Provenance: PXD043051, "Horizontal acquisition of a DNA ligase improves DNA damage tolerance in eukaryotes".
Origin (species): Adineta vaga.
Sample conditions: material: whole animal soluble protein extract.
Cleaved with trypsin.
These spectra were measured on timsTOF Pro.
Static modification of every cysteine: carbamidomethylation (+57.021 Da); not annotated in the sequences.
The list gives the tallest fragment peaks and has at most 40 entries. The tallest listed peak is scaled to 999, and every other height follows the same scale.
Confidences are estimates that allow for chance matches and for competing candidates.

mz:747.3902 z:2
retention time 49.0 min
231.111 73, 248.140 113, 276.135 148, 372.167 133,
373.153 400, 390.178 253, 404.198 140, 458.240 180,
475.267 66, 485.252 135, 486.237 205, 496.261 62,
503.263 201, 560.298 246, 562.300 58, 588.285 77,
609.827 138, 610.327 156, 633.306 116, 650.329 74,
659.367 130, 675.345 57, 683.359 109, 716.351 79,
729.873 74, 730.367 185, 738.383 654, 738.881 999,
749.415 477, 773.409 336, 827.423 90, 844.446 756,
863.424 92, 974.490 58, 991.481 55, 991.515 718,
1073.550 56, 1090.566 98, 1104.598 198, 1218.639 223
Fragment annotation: 404.20 [y3+ +PCK], 560.30 [y4+ +R], 659.37 [y5+ +V], 773.41 [y6+ +N], 844.45 [y7+ +A], 991.52 [y8+ +F], 496.26 [y8++], 1104.60 [y9+ +L], 1218.64 [y10+ +N], 609.83 [y10++], 683.36 [y11++ +F], 276.14 [b2+ +QF], 390.18 [b3+ +N], 503.26 [b4+ +L], 650.33 [b5+ +F], 827.42 [y7-NH3+], 974.49 [y8-NH3+], 372.17 [b3-H2O+], 373.15 [b3-NH3+], 485.25 [b4-H2O+], 486.24 [b4-NH3+], 633.31 [b5-NH3+], 1073.55 [b9-NH3+], 248.14 [a2+], 475.27 [a4+], 738.38 [precursor-H2O++], 738.88 [precursor-NH3++], 610.33 [y10++ iso1]
Likeliest peptide: QFNLFANVRPCK [firm]
Modified residues: only the fixed ones; Calculated monoisotopic mass: 1492.7609 Da; Intensity explained: 82%; Cleavages seen: 9 of 11; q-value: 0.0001; Neutral mass: 1492.766 Da